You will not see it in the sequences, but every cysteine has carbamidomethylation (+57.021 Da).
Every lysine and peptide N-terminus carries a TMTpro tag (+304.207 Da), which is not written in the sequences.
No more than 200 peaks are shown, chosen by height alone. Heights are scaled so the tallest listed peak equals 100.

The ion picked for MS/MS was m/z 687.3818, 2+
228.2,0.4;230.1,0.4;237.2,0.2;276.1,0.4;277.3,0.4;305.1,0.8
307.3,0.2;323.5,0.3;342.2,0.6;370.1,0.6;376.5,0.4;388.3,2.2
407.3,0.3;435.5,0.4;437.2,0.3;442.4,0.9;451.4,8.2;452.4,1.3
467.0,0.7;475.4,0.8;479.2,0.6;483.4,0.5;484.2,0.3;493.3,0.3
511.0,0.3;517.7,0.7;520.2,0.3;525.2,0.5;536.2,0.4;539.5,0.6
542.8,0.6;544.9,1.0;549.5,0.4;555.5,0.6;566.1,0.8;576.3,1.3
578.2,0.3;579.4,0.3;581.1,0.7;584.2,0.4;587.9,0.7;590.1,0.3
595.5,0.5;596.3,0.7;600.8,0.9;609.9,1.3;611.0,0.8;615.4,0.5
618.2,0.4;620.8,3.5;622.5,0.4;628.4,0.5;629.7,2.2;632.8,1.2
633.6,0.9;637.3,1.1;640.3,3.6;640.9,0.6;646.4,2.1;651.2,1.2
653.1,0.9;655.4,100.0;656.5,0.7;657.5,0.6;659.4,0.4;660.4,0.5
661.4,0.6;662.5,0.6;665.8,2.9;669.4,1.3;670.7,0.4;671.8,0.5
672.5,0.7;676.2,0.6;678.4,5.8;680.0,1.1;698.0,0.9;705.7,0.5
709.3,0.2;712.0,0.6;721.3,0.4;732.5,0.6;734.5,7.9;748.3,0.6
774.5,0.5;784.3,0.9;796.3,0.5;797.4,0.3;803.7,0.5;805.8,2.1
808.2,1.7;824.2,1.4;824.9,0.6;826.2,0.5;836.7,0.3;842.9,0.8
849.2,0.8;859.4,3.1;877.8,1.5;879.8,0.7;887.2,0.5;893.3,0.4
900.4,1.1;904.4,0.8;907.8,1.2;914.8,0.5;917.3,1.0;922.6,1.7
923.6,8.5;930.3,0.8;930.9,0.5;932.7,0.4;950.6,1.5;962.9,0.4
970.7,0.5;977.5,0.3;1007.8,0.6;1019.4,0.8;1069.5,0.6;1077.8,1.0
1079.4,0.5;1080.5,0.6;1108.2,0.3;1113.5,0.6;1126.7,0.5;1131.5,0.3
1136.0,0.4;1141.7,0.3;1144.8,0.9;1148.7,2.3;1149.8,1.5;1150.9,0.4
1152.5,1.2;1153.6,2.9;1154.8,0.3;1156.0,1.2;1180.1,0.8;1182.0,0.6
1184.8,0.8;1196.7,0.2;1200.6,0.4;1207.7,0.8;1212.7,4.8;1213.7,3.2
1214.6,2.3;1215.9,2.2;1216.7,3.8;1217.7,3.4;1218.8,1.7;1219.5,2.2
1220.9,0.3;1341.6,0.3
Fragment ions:
451.4: y1
734.5: y4
640.3: b3
923.6: b6
678.4: precursor-H2O 2+
452.4: y1 M+1
Peptide call: M[Oxidation]STPADK
Certainty: very high
Other contenders: none found
Precursor mass error: -2.0 ppm | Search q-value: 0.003 | Observed mass: 1372.749 Da

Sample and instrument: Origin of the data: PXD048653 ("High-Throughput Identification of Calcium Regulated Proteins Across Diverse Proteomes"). The specimen is from Homo sapiens. The peptides result from digestion with trypsin. Note that the data were acquired on Orbitrap Eclipse with CID fragmentation. The fragment scans are low resolution (about ±0.5 m/z).